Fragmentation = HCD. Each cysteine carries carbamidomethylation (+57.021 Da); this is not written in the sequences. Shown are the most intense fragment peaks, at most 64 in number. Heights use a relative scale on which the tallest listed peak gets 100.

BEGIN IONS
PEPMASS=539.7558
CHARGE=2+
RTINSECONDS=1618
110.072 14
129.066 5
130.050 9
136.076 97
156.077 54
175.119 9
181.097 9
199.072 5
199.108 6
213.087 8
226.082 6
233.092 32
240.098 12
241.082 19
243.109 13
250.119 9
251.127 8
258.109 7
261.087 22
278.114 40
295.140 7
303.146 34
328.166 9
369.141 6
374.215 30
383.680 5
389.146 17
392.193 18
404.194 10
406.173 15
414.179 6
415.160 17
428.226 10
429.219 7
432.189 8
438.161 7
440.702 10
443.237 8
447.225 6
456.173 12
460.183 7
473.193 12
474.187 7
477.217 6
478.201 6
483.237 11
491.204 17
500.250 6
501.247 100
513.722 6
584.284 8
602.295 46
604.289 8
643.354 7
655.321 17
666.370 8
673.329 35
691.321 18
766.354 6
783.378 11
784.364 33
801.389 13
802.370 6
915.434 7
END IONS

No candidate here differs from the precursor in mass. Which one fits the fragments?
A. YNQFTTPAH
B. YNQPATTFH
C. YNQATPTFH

The answer is C.

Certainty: very high
Peak labels: [(501.247, "y4"), (136.076, "Y immonium"), (156.077, "y1"), (602.295, "y5"), (278.114, "b2"), (673.329, "y6"), (303.146, "y2"), (784.364, "y7-NH3"), (261.087, "b2-NH3"), (392.193, "y7-H2O^2"), (655.321, "y6-H2O"), (389.146, "b3-NH3"), (406.173, "b3"), (110.072, "H immonium"), (801.389, "y7"), (243.109, "internal NQ"), (783.378, "y7-H2O"), (483.237, "y4-H2O"), (404.194, "y3"), (181.097, "internal TP-H2O"), (250.119, "a2"), (328.166, "y6-H2O^2"), (584.284, "y5-H2O"), (251.127, "y4^2"), (915.434, "y8"), (460.183, "b4-NH3"), (199.108, "internal TP"), (447.225, "internal TPTF")]